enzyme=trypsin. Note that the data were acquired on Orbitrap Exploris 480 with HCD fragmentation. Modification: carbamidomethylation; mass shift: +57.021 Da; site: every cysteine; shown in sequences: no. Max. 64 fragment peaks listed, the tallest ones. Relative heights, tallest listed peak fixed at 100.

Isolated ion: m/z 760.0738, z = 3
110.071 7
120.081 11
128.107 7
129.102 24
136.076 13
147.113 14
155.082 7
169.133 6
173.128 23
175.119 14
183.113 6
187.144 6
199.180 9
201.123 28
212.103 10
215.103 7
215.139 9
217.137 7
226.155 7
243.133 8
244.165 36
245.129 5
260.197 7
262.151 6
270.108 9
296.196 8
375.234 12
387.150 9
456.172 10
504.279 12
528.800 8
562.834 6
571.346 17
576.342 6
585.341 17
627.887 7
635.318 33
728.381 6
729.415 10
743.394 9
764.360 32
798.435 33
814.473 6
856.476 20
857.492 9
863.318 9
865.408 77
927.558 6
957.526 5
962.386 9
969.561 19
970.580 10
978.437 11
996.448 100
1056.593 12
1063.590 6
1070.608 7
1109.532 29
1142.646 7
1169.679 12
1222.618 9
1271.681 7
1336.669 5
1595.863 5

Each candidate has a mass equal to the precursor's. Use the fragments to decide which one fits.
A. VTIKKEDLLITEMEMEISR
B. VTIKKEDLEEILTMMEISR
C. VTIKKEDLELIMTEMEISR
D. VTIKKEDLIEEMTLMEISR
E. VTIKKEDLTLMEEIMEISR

C, sequence VTIKKEDLELIMTEMEISR. Looking at matched b and y ions, we get 10 for A, 11 for B, 17 for C, 11 for D and 9 for E.

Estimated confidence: 0.99
Annotated peaks: 996.448: y8 | 865.408: y7 | 635.318: y5 | 764.360: y6 | 1109.532: y9 | 201.123: b2 | 173.128: a2 | 585.341: b10++ | 175.119: y1 | 1169.679: b10 | 504.279: y4 | 375.234: y3 | 1056.593: b9 | 978.437: y8-H2O | 1222.618: y10 | 215.139: internal TI | 243.133: internal LE | 528.800: b9++ | 296.196: b3-H2O | 183.113: b2-H2O | 814.473: b7 | 262.151: y2 | 927.558: b8 | 576.342: b10-H2O++ | 187.144: internal TI-CO
Likely co-fragmented peptide: GDVDVSIPNIEGDLKGPSLDIK (3+), giving 147.113: y1 | 260.197: y2 | 387.150: b4 | 729.415: y7 | 1142.646: y11 | 1271.681: y12 | 1595.863: y15